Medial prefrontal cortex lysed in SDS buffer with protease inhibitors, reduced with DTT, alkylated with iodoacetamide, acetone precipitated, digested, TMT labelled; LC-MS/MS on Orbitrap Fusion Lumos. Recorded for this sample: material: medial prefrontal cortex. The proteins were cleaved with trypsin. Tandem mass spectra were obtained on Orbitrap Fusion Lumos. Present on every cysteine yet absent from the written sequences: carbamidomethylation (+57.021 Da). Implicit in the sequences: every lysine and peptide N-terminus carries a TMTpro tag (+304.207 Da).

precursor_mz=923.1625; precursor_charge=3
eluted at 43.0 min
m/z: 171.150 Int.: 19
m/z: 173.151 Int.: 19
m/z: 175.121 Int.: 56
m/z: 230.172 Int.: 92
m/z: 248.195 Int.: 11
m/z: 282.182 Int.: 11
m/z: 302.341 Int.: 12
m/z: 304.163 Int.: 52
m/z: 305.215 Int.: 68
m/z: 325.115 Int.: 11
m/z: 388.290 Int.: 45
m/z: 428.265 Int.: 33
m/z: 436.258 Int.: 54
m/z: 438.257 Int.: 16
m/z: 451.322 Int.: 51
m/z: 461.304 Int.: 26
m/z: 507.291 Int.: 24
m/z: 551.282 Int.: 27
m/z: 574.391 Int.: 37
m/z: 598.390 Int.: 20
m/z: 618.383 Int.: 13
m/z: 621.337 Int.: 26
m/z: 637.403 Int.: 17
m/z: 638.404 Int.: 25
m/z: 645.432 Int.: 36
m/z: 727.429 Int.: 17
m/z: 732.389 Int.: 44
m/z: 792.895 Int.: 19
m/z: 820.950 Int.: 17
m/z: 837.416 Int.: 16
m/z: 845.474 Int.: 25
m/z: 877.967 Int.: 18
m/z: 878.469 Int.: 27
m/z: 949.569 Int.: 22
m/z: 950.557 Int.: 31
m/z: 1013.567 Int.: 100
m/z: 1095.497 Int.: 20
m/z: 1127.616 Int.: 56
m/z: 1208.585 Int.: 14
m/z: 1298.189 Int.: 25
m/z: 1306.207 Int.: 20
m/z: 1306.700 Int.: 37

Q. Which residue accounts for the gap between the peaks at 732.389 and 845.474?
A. Peak-to-peak difference 113.085; matches leucine or isoleucine (L/I), residue mass 113.084.

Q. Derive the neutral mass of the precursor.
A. It comes to 2766.466 Da, via (m/z − 1.00728) × 3.

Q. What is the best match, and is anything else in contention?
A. MANSEEELKNPAISLVEER (90%)

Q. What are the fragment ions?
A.
175.121	y1
304.163	y2
732.389	y6
845.474	y7
1013.567	y9
1127.616	y10
436.258	b1
507.291	b2
621.337	b3
837.416	b5
1095.497	b7
1208.585	b8
820.950	b9^2+
877.967	b10^2+
282.182	internal PAI
305.215	intact tag
878.469	b10^2+ M+1